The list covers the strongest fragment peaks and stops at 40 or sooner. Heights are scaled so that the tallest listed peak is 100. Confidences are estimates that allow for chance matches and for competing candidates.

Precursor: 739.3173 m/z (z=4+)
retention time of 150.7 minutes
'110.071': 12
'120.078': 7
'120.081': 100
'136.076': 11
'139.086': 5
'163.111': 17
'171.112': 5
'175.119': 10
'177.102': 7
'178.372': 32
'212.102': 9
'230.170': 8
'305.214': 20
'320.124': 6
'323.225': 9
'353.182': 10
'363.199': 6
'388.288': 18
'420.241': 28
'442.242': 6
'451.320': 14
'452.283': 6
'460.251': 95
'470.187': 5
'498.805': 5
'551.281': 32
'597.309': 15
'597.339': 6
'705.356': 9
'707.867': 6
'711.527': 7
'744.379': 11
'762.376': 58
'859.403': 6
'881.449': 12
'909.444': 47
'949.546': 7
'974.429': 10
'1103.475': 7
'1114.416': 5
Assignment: (tmtpro)-DMPGGFLFDGLS(ph)DDEDDFHPSTR [0.99]
PTMs: a TMTpro tag on the N-terminus and phosphorylation on S12 | Elemental formula: C119[13C]7H182N29[15N]2O47PS | Precursor error: -1.3 ppm | Share of listed intensity explained: 73% | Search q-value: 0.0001 | Source protein: Ubiquitin-like protein 7 (Ubl7, Q91W67) | Organism: Mus musculus | Stretches of unproven order: P3-G4, L7-D14, S21-T22
Peak identities:
110.071 imm. H
120.081 imm. F
171.112 int(GL)
175.119 y1
212.102 int(PGG)
305.214 whole tag
320.124 int(FDG)
363.199 y3
420.241 b1
442.242 y4-H2O
460.251 y4
551.281 b2
597.309 y5
705.356 b4
744.379 y6
762.376 b5
859.403 y7
881.449 a6
909.444 b6
974.429 y8
1103.475 y9

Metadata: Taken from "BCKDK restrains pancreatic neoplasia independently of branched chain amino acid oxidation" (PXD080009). Species of origin: Mus musculus. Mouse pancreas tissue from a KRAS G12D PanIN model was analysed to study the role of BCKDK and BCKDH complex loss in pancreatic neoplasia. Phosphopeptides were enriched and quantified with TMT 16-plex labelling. Experimental condition: material: pancreas tissue; extract: phosphopeptide enrichment (Fe-NTA). The proteins had been digested by trypsin. Mass spectrometer: Orbitrap Fusion Lumos. Fragmentation method: HCD.